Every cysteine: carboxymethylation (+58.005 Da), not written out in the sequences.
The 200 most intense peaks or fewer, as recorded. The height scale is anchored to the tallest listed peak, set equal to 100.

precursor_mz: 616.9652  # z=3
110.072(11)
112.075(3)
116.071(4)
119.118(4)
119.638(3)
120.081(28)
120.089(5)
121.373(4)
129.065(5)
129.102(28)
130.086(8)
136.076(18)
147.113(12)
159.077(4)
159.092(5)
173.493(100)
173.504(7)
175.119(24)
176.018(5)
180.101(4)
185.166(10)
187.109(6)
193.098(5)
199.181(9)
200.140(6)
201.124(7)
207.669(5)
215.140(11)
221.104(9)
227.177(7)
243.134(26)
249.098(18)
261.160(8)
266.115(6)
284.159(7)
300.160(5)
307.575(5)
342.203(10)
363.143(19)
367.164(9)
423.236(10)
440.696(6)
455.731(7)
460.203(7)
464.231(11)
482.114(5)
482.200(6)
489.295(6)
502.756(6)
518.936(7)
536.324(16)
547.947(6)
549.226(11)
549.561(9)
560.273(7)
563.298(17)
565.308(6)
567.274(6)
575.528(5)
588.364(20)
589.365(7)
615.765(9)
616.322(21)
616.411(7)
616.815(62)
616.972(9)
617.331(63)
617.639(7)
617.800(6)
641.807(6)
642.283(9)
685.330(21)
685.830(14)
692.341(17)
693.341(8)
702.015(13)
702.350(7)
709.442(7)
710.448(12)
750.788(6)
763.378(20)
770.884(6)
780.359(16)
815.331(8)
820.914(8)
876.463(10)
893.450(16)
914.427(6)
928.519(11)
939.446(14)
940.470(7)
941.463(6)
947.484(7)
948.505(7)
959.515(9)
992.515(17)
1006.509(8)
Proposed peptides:
1. (pyro)-QPTGLSKEDFAEVCKR (99%)
Elemental formula: C79H125N21O28S
Calculated monoisotopic mass: 1847.8724 Da
Backbone bonds with an ion: 10 of 15
Source protein: Multiple myeloma tumor-associated protein 2 (MMTAG2, Q9BU76)
Observed mass: 1847.874 Da
Stretches of unproven order: Q1-P2, T3-G4, K7-D9, C14-K15
Interpreted peaks: 120.081 = imm. F, 175.119 = y1, 367.164 = b4, 455.731 = y7²⁺, 460.203 = int SKED, 464.231 = y3, 563.298 = y4, 567.274 = b6, 641.807 = y10²⁺, 685.330 = y11²⁺, 685.830 = y11²⁺+i, 692.341 = y5, 693.341 = y5+i, 763.378 = y6, 820.914 = y14²⁺, 939.446 = b9

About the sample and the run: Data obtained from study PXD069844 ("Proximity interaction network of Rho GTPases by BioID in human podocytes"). Origin (species): Homo sapiens. The sample: material: immortalized podocytes, streptavidin pulldown; treatment: BioID bait Rac1; genotype: nucleotide-free mutant. The protease used was trypsin. Acquired on Orbitrap Fusion.